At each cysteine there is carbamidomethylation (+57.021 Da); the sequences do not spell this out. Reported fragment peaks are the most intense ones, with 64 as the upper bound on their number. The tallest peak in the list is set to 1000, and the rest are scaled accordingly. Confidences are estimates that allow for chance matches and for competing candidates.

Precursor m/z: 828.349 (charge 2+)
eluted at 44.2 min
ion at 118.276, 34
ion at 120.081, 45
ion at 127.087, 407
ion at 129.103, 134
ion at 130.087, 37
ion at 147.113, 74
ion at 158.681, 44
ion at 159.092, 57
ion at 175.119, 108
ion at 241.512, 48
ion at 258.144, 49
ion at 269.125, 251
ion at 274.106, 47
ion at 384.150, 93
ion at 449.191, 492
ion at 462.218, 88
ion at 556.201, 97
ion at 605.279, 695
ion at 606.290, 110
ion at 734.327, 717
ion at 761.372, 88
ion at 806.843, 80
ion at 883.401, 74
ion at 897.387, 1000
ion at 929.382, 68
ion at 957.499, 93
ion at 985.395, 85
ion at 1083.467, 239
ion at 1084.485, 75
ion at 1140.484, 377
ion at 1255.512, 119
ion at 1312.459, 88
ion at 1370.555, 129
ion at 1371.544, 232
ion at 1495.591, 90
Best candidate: (carb)-KNDDGWYEGVCNR
Confidence in the match: high, 99%
PTMs: carbamylation on the N-terminus
Chemical formula: C68H98N22O25S
Species: Homo sapiens
Order not shown by the fragments: K1-N2, G9-V10, C11-N12
Peaks accounted for: imm(W) at 159.092, y1 at 175.119, b2-NH3 at 269.125, b3-NH3 at 384.150, y3 at 449.191, b5-NH3 at 556.201, y5 at 605.279, y6 at 734.327, y7 at 897.387, y8 at 1083.467, y9 at 1140.484, y10 at 1255.512, y11 at 1370.555

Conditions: Species sampled: Homo sapiens. Sample conditions: strain: LoVo. Digested with trypsin. Tandem mass spectra were obtained by HCD.